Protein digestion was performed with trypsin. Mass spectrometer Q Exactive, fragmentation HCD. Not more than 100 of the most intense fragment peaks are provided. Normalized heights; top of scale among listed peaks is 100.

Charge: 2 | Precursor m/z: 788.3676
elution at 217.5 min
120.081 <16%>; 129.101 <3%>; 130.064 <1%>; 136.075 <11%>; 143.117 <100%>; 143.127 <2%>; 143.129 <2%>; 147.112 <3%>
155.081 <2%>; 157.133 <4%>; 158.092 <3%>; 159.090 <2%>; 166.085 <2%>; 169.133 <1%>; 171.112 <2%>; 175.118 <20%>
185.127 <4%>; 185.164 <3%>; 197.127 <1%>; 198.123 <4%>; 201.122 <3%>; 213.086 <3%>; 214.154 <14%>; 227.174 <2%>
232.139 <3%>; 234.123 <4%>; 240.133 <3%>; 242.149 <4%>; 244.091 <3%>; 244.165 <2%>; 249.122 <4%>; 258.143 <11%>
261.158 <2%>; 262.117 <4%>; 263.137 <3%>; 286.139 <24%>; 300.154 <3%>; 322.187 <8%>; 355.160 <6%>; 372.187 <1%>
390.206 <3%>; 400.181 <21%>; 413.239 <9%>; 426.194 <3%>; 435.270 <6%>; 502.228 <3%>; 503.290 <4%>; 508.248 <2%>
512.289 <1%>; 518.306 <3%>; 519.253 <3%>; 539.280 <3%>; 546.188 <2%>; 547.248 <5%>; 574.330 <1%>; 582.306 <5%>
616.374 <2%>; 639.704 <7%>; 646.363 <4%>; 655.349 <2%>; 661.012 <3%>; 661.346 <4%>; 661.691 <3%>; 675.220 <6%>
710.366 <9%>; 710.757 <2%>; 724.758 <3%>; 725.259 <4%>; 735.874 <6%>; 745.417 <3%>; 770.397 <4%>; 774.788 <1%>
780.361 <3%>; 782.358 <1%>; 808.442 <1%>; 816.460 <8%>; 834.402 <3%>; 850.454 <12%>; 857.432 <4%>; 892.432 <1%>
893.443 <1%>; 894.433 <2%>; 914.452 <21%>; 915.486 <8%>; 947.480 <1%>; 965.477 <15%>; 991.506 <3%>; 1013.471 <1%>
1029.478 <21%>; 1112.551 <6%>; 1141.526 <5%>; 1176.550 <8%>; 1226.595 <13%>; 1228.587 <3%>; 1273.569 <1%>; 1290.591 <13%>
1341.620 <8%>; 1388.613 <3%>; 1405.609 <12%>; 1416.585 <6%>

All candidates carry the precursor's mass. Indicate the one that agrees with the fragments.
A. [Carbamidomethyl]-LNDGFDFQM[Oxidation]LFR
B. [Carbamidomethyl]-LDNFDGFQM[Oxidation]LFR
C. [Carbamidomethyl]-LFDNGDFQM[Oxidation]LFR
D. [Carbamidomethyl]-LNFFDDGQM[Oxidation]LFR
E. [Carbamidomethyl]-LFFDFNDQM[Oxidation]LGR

Answer B: [Carbamidomethyl]-LDNFDGFQM[Oxidation]LFR. Matched fragment ions of the b and y series: 10 for A, 15 for B, 10 for C, 7 for D and 4 for E.

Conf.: fairly confident
Peak identities: 175.118 (y(1) +R); 322.187 (y(2) +F); 435.270 (y(3) +L); 582.306 (y(4) +M[Oxidation]); 710.366 (y(5) +Q); 857.432 (y(6) +F); 914.452 (y(7) +G); 1029.478 (y(8) +D); 1176.550 (y(9) +F); 1290.591 (y(10) +N); 1405.609 (y(11) +D); 171.112 (b(1) +[Carbamidomethyl]-L); 286.139 (b(2) +D); 400.181 (b(3) +N); 547.248 (b(4) +F); 158.092 (y(1)-NH3); 518.306 (y(4)-CH4SO); 646.363 (y(5)-CH4SO); 850.454 (y(7)-CH4SO); 965.477 (y(8)-CH4SO); 1112.551 (y(9)-CH4SO); 1226.595 (y(10)-CH4SO); 1273.569 (y(10)-NH3); 1341.620 (y(11)-CH4SO); 143.117 (a(1)); 258.143 (a(2)); 372.187 (a(3)); 519.253 (a(4)); 234.123 (int NF-CO); 261.158 (int LF); 262.117 (int NF); 120.081 (F immonium)